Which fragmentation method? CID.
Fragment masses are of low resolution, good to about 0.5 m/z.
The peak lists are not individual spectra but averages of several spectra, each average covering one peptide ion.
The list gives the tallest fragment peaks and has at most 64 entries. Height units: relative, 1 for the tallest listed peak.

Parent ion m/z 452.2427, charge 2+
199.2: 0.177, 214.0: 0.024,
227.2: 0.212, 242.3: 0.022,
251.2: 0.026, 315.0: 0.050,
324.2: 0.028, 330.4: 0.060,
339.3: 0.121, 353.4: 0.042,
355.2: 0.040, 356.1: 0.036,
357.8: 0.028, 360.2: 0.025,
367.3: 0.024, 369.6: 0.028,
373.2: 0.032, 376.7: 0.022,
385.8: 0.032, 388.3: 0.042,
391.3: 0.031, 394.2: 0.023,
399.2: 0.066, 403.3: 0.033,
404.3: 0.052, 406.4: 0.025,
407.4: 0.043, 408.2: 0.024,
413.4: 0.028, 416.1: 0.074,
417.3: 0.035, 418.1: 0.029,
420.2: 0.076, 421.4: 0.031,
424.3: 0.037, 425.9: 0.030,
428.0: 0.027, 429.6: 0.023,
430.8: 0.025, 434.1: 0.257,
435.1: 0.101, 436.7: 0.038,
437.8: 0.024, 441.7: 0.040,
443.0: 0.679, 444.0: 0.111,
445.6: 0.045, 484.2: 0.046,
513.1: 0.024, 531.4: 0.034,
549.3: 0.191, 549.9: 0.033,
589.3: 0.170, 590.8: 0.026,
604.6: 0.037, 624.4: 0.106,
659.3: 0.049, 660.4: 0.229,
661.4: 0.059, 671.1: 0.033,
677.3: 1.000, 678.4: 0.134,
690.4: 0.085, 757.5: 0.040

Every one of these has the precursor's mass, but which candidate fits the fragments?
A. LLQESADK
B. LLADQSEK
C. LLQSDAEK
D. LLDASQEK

LLQESADK, labeled A. b and y ions with a match: 8 for A, 5 for B, 6 for C and 6 for D.

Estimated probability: 95%
Peaks accounted for: 420.2 [y4], 549.3 [y5], 677.3 [y6], 339.3 [y6²⁺], 227.2 [b2], 355.2 [b3], 484.2 [b4], 659.3 [y6-H2O], 624.4 [b6-H2O], 199.2 [a2], 443.0 [precursor-H2O²⁺], 678.4 [y6 iso1]